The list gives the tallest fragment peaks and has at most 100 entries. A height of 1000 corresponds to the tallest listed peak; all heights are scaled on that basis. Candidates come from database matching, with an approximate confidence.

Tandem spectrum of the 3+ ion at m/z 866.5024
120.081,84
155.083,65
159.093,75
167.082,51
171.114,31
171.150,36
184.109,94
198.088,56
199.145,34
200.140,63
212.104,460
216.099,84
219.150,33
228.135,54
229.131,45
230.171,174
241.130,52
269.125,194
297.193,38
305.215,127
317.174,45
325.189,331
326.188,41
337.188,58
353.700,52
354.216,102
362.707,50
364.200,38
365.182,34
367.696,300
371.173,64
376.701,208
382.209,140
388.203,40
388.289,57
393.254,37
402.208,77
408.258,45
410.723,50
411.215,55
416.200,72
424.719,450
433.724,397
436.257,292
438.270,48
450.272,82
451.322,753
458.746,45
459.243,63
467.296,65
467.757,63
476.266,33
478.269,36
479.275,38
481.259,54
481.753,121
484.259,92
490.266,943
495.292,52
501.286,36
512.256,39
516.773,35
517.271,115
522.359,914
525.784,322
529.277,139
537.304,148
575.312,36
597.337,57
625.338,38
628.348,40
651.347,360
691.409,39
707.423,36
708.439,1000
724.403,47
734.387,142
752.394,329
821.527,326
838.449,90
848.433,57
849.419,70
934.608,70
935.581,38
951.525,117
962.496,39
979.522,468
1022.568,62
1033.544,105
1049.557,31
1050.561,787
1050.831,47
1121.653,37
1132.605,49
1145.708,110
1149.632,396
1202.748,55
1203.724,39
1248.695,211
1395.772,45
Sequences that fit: {"(+304.21)-MTNTNLAVVFGPNLLWAK(+304.21)": "almost certain"}
Modified residues: a TMTpro tag on the N-terminus and a TMTpro tag on K18 | Molecular formula: C108[13C]14H195N25[15N]4O30S | Monoisotopic mass: 2596.4696 Da | Intensity explained: 62% | Order not fixed by the main ion series: N5-L6, P12-N13
Matched peaks:
120.081  F immonium
155.083  internal-GP
159.093  W immonium
171.114  internal-AV
171.150  internal-VV-CO
184.109  internal-PN-CO
198.088  internal-TN-H2O
199.145  internal-VV
200.140  internal-NL-CO
212.104  internal-PN
216.099  internal-TN
228.135  internal-NL
269.125  internal-GPN
305.215  intact tag
325.189  internal-PNL
382.209  internal-GPNL
408.258  a1
436.257  b1
438.270  internal-PNLL
451.322  y1
522.359  y2
537.304  b2
651.347  b3
691.409  y3-NH3
708.439  y3
724.403  a4
734.387  b4-H2O
752.394  b4
821.527  y4
848.433  b5-H2O
849.419  b5-NH3
934.608  y5
951.525  a6
962.496  b6-NH3
979.522  b6
1022.568  a7
1033.544  b7-NH3
1050.561  b7
1132.605  b8-NH3
1145.708  y7
1149.632  b8
1248.695  b9
1395.772  b10

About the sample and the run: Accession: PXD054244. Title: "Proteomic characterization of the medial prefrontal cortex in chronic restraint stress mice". The sample was taken from Mus musculus. Experimental condition: material: medial prefrontal cortex. Proteolysis was carried out with trypsin. Data were collected on Orbitrap Fusion Lumos.